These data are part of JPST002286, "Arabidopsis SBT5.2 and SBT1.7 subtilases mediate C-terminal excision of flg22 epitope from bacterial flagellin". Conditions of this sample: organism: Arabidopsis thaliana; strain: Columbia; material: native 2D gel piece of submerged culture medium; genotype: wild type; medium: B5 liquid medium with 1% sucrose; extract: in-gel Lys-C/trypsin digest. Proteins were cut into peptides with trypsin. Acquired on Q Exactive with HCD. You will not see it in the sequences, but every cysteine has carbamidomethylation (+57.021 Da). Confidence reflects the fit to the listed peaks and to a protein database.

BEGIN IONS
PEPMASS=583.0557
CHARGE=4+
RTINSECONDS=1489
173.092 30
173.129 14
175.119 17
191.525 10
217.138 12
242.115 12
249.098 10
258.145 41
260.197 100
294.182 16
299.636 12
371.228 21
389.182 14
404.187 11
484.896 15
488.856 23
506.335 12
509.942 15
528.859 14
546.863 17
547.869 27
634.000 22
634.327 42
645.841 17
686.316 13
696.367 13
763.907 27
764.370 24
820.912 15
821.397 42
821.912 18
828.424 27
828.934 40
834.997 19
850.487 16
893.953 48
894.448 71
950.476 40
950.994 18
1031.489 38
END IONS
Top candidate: ATSGIIMEHVNGFRVENVDLK
ID confidence: 0.90
Other contenders: none found
Modifications: none
Molecular formula: C101H165N29O32S
Monoisotopic mass: 2328.1896 Da
Precursor error: +1.7 ppm
Intensity explained: 46%
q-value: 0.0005
Residues the ladder does not order: A1-T2, S3-I5, H9-V10, N11-D19, L20-K21
Fragment assignments: 260.20 -> y2, 894.45 -> y15^2+i, 893.95 -> y15^2, 258.15 -> int(SGI), 950.48 -> y16^2, 173.09 -> b2, 828.42 -> y14^2, 763.91 -> y13^2, 634.00 -> y16^3, 371.23 -> int(SGII), 645.84 -> y11^2, 242.12 -> b3-H2O